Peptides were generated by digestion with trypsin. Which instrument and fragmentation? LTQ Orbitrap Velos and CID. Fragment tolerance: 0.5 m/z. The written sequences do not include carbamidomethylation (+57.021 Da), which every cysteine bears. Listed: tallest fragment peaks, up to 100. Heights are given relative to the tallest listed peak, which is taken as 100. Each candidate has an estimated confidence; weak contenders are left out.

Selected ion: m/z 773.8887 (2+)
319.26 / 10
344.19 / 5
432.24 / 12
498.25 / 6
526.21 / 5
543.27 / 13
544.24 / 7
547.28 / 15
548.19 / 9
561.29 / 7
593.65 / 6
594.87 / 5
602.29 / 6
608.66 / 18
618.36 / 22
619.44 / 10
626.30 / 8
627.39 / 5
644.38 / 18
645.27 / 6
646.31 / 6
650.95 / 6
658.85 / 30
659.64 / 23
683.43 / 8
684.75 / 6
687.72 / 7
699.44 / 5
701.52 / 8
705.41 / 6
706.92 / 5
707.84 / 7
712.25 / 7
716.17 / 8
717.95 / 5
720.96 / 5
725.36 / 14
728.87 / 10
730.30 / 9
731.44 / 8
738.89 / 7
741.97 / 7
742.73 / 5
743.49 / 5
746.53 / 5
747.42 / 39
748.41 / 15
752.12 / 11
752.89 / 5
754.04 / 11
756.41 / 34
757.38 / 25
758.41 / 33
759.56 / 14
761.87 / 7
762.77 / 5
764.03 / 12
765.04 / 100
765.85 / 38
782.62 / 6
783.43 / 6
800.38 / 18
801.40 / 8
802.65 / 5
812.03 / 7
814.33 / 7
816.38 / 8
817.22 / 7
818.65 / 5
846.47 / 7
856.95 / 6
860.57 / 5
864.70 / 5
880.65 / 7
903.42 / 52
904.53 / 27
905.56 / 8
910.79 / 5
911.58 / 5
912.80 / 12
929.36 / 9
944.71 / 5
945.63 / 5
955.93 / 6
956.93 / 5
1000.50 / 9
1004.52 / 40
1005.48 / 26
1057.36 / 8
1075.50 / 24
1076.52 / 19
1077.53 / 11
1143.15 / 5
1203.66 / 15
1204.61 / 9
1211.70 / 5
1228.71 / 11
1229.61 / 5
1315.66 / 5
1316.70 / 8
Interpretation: SE(me)LQATGVEADISGR 0.85; none of these 0.15
PTMs: methylation on E2
Formula: C63H107N19O26
Mass error: -0.4 ppm
Explained intensity: 52%
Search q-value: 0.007
Neutral mass: 1545.763 Da
Assignments:
- y3, 319.26
- b3, 344.19
- y4, 432.24
- b5-NH3, 526.21
- b5, 543.27
- y5, 547.28
- y12^2, 602.29
- y6, 618.36
- y6 M+1, 619.44
- b6-H2O, 626.30
- b6, 644.38
- b6 M+1, 645.27
- y13^2, 658.85
- b7-H2O, 683.43
- y7-NH3 or y14^2, 730.30
- y7, 747.42
- y7 M+1, 748.41
- parent-H2O^2, 765.04
- b8, 800.38
- b8 M+1, 801.40
- y8, 846.47
- y9, 903.42
- y9 M+1, 904.53
- b9, 929.36
- b10, 1000.50
- y10, 1004.52
- y10 M+1, 1005.48
- y11, 1075.50
- y11 M+1, 1076.52
- y12, 1203.66
- y12 M+1, 1204.61
- b12, 1228.71
- b12 M+1, 1229.61
- b13, 1315.66
- y13, 1316.70